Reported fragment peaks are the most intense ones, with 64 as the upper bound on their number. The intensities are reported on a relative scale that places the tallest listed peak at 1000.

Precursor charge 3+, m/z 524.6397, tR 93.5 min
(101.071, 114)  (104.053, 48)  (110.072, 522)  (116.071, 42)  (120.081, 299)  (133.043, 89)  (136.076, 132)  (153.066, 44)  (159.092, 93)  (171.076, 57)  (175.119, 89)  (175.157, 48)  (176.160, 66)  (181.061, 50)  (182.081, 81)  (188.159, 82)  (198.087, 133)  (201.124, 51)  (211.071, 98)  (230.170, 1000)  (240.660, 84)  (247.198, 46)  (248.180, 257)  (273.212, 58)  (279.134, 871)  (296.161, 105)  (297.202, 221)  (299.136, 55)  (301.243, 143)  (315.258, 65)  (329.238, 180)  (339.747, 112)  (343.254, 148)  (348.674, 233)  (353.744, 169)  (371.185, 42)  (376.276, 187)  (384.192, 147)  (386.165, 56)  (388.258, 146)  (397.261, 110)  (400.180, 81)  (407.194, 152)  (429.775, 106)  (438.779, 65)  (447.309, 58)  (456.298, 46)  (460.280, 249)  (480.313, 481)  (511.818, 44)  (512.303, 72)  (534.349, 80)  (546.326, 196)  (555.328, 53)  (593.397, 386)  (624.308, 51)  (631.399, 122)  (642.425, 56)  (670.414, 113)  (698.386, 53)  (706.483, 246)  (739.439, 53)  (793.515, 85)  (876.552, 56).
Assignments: 101.071 [Imm-Q] | 110.072 [Imm-H] | 136.076 [Imm-Y] | 182.081 [y1] | 201.124 [IS internal] | 230.170 [whole tag] | 240.660 [b2(2+)] | 279.134 [y2] | 297.202 [b3(2+)] | 315.258 [a1] | 343.254 [b1] | 353.744 [b4(2+)] | 388.258 [b5-18(2+)] | 397.261 [b5(2+)] | 438.779 [b6-18(2+)] | 480.313 [b2] | 511.818 [b7(2+)] | 546.326 [b8-18(2+)] | 555.328 [b8(2+)] | 593.397 [b3] | 706.483 [b4] | 793.515 [b5] | 876.552 [b6-18]
Ranked matches:
1. [+229.1629]-IHLISTQSAIPY (near certain)
Chemical formula: C70[13C]4H119N16[15N]O20
Mass error: +3.2 ppm
Bond coverage: 9 of 11
Protein match: Fibrinogen gamma chain (FGG, A0A8P0TNR1)
Organism: Canis lupus
Measured neutral mass: 1570.897 Da
Residues the ladder does not order: T6-Q7, A9-I10

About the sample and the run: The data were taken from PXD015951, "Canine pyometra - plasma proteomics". The origin of the sample is Canis lupus familiaris. The sample: material: blood plasma. Digestion was done with trypsin. Data acquired on Q Exactive Plus.